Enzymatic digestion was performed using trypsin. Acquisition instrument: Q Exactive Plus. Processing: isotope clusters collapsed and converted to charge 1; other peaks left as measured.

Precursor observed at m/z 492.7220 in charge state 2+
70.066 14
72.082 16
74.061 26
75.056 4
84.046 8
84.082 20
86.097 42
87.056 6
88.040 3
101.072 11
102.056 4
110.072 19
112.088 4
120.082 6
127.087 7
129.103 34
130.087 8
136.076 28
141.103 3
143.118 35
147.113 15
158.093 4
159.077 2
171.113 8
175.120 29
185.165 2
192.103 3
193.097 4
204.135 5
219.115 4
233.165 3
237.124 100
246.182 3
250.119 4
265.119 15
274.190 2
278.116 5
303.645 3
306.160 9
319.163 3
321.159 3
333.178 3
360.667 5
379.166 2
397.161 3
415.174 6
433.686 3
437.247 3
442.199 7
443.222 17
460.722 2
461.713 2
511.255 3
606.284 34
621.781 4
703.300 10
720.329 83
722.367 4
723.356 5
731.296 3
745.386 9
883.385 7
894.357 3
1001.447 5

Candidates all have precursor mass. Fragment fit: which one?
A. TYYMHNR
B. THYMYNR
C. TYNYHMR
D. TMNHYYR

Choice C (TYNYHMR).

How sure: 99%
Fragment ions:
237.12,a(2)
720.33,y(5)
606.28,y(4)
175.12,y(1)
136.08,immonium Y
74.06,a(1)
110.07,immonium H
443.22,y(3)
265.12,b(2)
703.30,y(5)-17
306.16,y(2)
883.39,y(6)
442.20,y(6)^2
415.17,int NYH
87.06,immonium N
360.67,y(5)^2
278.12,int YN
158.09,y(1)-17
250.12,int YN-28
112.09,immonium R-17
303.65,y(4)^2
433.69,y(6)-17^2
379.17,b(3)